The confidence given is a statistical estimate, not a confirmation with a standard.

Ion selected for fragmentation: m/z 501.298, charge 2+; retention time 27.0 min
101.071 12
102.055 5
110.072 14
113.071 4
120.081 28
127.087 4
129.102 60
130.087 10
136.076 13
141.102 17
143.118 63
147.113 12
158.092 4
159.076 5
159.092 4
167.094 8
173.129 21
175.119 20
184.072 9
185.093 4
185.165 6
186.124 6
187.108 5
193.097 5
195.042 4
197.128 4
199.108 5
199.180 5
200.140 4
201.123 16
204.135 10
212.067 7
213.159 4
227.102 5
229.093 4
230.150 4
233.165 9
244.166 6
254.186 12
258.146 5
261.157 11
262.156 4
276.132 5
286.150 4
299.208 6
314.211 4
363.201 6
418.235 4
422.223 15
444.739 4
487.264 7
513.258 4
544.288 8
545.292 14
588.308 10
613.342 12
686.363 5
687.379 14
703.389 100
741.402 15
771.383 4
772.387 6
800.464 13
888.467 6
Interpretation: TVIVTPSQR at M+1
Confidence: likely, 75%
Also possible: none
Marked peaks:
101.071 12 Q immonium
102.055 5 n/a
110.072 14 n/a
113.071 4 n/a
120.081 28 n/a
127.087 4 n/a
129.102 60 n/a
130.087 10 n/a
136.076 13 n/a
141.102 17 n/a
143.118 63 n/a
147.113 12 n/a
158.092 4 y1-NH3
159.076 5 n/a
159.092 4 n/a
167.094 8 n/a
173.129 21 a2
175.119 20 y1
184.072 9 n/a
185.093 4 n/a
185.165 6 n/a
186.124 6 n/a
187.108 5 n/a
193.097 5 n/a
195.042 4 n/a
197.128 4 n/a
199.108 5 n/a
199.180 5 n/a
200.140 4 n/a
201.123 16 b2
204.135 10 n/a
212.067 7 n/a
213.159 4 n/a
227.102 5 n/a
229.093 4 n/a
230.150 4 n/a
233.165 9 n/a
244.166 6 n/a
254.186 12 n/a
258.146 5 n/a
261.157 11 n/a
262.156 4 n/a
276.132 5 n/a
286.150 4 y2-NH3
299.208 6 n/a
314.211 4 b3
363.201 6 n/a
418.235 4 n/a
422.223 15 n/a
444.739 4 n/a
487.264 7 y4
513.258 4 n/a
544.288 8 n/a
545.292 14 n/a
588.308 10 y5
613.342 12 n/a
686.363 5 n/a
687.379 14 y6
703.389 100 n/a
741.402 15 n/a
771.383 4 n/a
772.387 6 n/a
800.464 13 y7
888.467 6 n/a

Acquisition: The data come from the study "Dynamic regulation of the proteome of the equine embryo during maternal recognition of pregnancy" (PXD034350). The sample was prepared from Equus caballus. The sample: material: embryo (conceptus). Proteins were proteolysed with trypsin. Note that the data were acquired on Q Exactive HF with HCD fragmentation.